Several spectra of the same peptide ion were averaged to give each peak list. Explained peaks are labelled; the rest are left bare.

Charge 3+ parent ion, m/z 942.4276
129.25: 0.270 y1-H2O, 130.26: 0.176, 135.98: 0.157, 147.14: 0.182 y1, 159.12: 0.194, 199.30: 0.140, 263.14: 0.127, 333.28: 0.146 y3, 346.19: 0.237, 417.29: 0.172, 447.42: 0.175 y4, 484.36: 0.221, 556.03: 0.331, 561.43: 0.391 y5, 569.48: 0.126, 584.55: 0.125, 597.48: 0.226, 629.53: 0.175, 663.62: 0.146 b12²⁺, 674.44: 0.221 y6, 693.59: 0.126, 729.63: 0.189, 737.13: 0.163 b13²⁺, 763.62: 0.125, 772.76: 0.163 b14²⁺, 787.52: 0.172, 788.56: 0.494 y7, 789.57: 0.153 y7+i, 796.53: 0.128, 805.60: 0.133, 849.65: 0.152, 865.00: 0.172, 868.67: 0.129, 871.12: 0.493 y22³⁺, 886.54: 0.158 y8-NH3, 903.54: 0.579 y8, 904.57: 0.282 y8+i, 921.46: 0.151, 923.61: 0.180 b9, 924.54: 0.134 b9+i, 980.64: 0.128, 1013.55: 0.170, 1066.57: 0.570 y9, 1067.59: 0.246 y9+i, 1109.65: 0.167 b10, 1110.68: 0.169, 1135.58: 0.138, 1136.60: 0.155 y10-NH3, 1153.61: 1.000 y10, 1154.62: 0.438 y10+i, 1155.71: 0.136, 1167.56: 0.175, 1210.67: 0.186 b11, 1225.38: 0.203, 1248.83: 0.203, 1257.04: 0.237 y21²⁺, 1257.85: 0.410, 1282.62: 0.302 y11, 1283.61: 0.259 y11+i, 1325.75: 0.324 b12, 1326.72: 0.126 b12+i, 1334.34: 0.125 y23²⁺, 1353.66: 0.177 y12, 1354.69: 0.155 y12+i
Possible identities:
- SAGPPELRDWTDM(ox)AESYDNLNNSVK (prob. 99%)
Modified residues: oxidation on M13 | Formula: C119H181N33O45S | Matched intensity: 61% | Backbone bonds with an ion: 18 of 24

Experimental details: Sample source (organism): Zea mays. Fragmentation = HCD. Low-resolution MS/MS; allow 0.5 m/z on fragment masses.